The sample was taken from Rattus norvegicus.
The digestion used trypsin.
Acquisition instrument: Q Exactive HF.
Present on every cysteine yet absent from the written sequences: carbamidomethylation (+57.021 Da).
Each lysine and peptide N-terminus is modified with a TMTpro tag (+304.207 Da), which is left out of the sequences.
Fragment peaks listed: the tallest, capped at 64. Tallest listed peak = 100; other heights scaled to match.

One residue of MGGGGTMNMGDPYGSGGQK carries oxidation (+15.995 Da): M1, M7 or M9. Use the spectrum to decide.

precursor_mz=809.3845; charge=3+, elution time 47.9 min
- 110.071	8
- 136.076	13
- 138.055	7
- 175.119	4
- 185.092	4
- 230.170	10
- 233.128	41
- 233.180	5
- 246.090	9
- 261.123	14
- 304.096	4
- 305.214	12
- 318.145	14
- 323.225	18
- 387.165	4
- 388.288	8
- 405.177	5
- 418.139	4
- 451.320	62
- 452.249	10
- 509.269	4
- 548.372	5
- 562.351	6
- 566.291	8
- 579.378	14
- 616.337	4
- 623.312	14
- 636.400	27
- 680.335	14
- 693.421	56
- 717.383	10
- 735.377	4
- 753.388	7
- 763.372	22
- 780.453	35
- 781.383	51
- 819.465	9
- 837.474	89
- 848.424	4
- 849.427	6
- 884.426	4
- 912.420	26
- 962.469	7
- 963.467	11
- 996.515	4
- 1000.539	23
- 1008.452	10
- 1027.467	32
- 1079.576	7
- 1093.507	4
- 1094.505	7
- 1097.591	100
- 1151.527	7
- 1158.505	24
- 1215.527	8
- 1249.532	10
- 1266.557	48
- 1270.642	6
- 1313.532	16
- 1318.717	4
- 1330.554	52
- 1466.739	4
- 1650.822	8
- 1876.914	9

M1 carries the modification: M(+15.99)GGGGTMNMGDPYGSGGQK. The fragment evidence, b4 at 623.312, b5 at 680.335 and b6 at 781.383, agrees with M1 but not with M7. The ion evidence from b5 at 680.335, b6 at 781.383 and b7 at 912.420 matches a modified M1 and not a modification on M9.

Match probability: 0.99
Annotated peaks: 451.320 -> y1 | 579.378 -> y2 | 636.400 -> y3 | 693.421 -> y4 | 780.453 -> y5 | 837.474 -> y6 | 1000.539 -> y7 | 1097.591 -> y8 | 452.249 -> b1 | 509.269 -> b2 | 566.291 -> b3 | 623.312 -> b4 | 680.335 -> b5 | 781.383 -> b6 | 912.420 -> b7 | 562.351 -> y2-NH3 | 819.465 -> y6-H2O | 1079.576 -> y8-H2O | 616.337 -> b5-CH4SO | 717.383 -> b6-CH4SO | 763.372 -> b6-H2O | 848.424 -> b7-CH4SO | 962.469 -> b8-CH4SO | 1008.452 -> b8-H2O | 1093.507 -> b9-CH4SO | 753.388 -> a6 | 884.426 -> a7 | 233.128 -> internal PY-CO | 246.090 -> internal MN | 261.123 -> internal PY | 304.096 -> internal MGD | 318.145 -> internal PYG | 405.177 -> internal PYGS | 418.139 -> internal NMGD | 136.076 -> immonium Y | 305.214 -> tag ion